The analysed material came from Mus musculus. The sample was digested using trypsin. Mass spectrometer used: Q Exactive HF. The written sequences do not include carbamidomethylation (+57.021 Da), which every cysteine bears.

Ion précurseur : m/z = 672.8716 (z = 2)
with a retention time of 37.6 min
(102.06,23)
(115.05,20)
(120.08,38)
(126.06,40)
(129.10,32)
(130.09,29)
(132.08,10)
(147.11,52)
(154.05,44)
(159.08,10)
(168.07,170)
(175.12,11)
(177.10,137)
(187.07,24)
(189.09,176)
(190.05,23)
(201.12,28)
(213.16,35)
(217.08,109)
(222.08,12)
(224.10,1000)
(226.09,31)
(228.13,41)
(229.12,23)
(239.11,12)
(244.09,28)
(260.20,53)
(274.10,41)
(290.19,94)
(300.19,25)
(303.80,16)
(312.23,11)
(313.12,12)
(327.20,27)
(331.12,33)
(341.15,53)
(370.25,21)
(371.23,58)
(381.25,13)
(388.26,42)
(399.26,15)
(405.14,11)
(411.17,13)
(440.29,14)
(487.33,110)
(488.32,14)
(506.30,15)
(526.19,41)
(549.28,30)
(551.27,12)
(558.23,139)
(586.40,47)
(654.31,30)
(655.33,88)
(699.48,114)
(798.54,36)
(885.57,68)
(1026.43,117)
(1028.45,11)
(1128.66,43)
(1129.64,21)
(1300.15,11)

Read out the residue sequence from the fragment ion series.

Given a precursor m/z of 672.8716 and a charge of 2+, the neutral mass equals 1343.729 Da.

The y series goes from the C-terminus, and its starting value is water plus a proton (19.018):
y1 147.11: +128.09 = K
y2 260.20: +113.09 = L/I
y3 388.26: +128.06 = Q
y4 487.33: +99.07 = V
y5 586.40: +99.07 = V
y6 699.48: +113.08 = L/I
y7 798.54: +99.06 = V
y8 885.57: +87.03 = S
y? 1128.66: +243.09 = tentatively D + Q, or E + N, or G + W, order unknown
Remaining mass between the last y ion and MH+: 216.08 = tentatively D + T, or E + S, order unknown

b series, reading in from the N-terminus, initial value a proton (1.007):
b2 217.08: +216.07 = tentatively D + T, or E + S, order unknown
b3 274.10: +57.02 = G
b4 331.12: +57.02 = G

b 331.12 plus y 885.57 differs from the neutral mass plus two protons by 129.05 = E

Result: {216.07}GGESVLVVQLK, incomplete where a mass is shown. Any L could be I.

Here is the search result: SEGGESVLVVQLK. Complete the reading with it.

Gap 216.07 -> SE (216.075)
Whole peptide: calculated 1343.730 Da, measured 1343.729.

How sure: near certain
Fragment matches: 147.11: y1, 260.20: y2, 388.26: y3, 487.33: y4, 586.40: y5, 699.48: y6, 798.54: y7, 885.57: y8, 1128.66: y11, 217.08: b2, 274.10: b3, 331.12: b4, 129.10: y1-H2O, 130.09: y1-NH3, 371.23: y3-NH3, 313.12: b4-H2O, 189.09: a2, 244.09: internal EGG, 300.19: internal SVL, 312.23: internal VLV, 327.20: internal VVQ, 399.26: internal SVLV, 102.06: immonium E